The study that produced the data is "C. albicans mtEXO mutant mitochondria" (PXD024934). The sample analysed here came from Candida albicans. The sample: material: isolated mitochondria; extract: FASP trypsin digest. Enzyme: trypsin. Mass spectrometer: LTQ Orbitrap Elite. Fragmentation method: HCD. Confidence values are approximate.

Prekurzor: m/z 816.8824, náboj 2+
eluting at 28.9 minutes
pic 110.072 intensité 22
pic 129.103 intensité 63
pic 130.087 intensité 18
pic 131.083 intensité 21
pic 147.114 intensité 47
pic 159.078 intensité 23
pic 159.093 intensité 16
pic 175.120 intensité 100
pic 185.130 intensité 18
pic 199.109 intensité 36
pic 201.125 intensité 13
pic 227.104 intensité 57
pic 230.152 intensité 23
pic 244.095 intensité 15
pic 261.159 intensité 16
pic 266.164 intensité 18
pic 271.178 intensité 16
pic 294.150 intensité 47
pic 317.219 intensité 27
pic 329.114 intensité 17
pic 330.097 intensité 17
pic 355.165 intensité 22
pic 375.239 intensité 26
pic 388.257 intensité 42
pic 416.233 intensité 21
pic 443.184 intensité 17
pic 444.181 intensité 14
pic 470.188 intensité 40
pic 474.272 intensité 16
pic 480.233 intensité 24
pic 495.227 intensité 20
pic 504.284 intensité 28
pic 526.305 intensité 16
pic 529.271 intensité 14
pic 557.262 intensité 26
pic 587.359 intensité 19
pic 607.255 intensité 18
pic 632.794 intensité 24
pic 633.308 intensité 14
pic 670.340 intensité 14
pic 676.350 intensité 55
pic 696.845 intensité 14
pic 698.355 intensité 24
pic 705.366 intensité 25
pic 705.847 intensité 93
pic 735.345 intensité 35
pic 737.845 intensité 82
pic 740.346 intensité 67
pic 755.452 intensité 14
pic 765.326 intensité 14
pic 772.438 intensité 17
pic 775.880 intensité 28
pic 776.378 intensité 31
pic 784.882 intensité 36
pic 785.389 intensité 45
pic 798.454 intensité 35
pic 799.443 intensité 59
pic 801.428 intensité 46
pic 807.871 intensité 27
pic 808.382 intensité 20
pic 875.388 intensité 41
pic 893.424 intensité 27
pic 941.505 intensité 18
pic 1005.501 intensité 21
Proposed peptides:
  GTPEQDHKPYWM(+15.99)K	confident
Chemical formula: C73H105N19O22S
Calculated monoisotopic mass: 1631.7402 Da
Mass error: +6.1 ppm
Intensity explained: 52%
Backbone bonds with an ion: 7 of 12
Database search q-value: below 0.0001
Protein: Cytochrome c oxidase subunit 4, mitochondrial (COX4, Q5ALV5)
Protein positions: 116-128
Protein's organism: Candida albicans
Measured neutral mass: 1631.750 Da
Interpreted peaks:
immonium H: 110.072
y1-H2O: 129.103
y1-NH3: 130.087
a2: 131.083
y1: 147.114
b2: 159.078
immonium W: 159.093
y2-CH4SO: 230.152
y2: 294.150
internal-PEQ: 355.165
y3-CH4SO: 416.233
internal-PEQD: 470.188
y3: 480.233
b5-H2O: 495.227
internal-PEQDH: 607.255
y5-CH4SO: 676.350
y11-CH4SO++: 705.847
internal-PEQDHK: 735.345
y11++: 737.845
y5: 740.346
b7: 765.326
precursor-CH4SO++: 784.882
precursor-CH4SO++ iso1: 785.389
precursor-H2O++: 807.871
precursor-NH3++: 808.382
b8-H2O: 875.388
b8: 893.424
y7-CH4SO: 941.505
y7: 1005.501